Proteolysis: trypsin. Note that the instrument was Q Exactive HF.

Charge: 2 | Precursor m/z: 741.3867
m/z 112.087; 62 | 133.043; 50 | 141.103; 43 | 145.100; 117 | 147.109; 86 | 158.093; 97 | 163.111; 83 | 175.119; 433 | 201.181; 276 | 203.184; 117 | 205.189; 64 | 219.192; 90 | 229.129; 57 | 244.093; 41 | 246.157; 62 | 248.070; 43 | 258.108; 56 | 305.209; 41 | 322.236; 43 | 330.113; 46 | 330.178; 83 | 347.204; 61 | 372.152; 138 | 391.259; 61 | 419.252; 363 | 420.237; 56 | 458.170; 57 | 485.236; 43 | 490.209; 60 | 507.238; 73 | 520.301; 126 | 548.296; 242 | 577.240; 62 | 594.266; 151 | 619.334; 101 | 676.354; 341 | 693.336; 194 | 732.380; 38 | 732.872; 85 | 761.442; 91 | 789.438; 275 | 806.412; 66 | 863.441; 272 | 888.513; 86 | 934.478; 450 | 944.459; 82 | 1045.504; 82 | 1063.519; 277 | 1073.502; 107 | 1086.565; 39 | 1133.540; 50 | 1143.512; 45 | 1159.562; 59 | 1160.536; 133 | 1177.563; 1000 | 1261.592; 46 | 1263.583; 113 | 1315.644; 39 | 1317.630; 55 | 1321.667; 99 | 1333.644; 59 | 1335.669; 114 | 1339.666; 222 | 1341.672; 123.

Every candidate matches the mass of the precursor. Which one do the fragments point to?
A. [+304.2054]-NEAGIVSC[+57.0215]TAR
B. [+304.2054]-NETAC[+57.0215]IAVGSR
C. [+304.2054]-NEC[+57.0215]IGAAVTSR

The answer is A. Per candidate, the matched b and y ions number 16 for A, 5 for B and 5 for C.

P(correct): 99%
Annotated peaks: 112.087: imm(R-NH3) | 133.043: imm(C(cam)) | 158.093: y1-NH3+ | 175.119: y1+ | 229.129: y2-NH3+ | 246.157: y2+ | 248.070: int SC[+57.0215] | 258.108: int EAG | 330.178: y3-NH3+ | 347.204: y3+ | 391.259: a1+ | 419.252: b1+ | 490.209: y4-NH3+ | 507.238: y4+ | 520.301: a2+ | 548.296: b2+ | 577.240: y5-NH3+ | 594.266: y5+ | 619.334: b3+ | 676.354: b4+ | 693.336: y6+ | 732.380: precursor-H2O++ | 732.872: precursor-NH3++ | 761.442: a5+ | 789.438: b5+ | 806.412: y7+ | 863.441: y8+ | 888.513: b6+ | 934.478: y9+ | 1045.504: y10-H2O+ | 1063.519: y10+